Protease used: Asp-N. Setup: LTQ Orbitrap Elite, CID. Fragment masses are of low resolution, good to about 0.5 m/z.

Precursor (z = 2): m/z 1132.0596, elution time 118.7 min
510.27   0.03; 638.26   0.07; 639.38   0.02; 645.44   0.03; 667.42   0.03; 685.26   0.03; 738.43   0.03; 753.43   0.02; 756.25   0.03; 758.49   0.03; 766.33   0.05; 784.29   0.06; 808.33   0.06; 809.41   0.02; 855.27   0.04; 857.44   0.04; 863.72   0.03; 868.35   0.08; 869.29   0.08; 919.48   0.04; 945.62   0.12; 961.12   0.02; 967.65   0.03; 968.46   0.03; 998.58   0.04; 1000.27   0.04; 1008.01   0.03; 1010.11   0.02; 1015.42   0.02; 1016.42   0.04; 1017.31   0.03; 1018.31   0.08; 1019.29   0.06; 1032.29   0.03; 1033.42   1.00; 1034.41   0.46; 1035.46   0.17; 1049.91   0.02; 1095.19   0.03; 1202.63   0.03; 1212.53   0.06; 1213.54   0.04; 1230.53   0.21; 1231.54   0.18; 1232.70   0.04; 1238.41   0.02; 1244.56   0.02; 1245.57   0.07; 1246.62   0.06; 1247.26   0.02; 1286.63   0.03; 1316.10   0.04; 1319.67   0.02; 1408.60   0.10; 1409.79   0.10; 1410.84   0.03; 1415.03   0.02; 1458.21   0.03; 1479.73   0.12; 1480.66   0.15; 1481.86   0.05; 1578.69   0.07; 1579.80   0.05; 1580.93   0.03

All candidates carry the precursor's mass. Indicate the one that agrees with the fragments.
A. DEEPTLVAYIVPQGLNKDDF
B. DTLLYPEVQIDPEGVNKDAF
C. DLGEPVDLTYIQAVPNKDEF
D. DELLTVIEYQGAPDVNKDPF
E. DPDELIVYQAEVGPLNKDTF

Final answer: A, DEEPTLVAYIVPQGLNKDDF.

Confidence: 99%
Matched peaks: 638.26 [y5], 639.38 [y5 13C], 685.26 [b6], 756.25 [a7], 766.33 [b7-H2O], 784.29 [b7], 808.33 [y7], 809.41 [y7 13C], 855.27 [b8], 945.62 [y17^2+], 1015.42 [y9-H2O], 1016.42 [y9-NH3], 1017.31 [y9-NH3 13C], 1018.31 [b9], 1019.29 [b9 13C], 1033.42 [y9], 1034.41 [y9 13C], 1212.53 [b11-H2O], 1213.54 [b11-H2O 13C], 1230.53 [b11], 1231.54 [b11 13C], 1245.57 [y11], 1246.62 [y11 13C], 1408.60 [y12], 1409.79 [y12 13C], 1479.73 [y13], 1578.69 [y14], 1579.80 [y14 13C]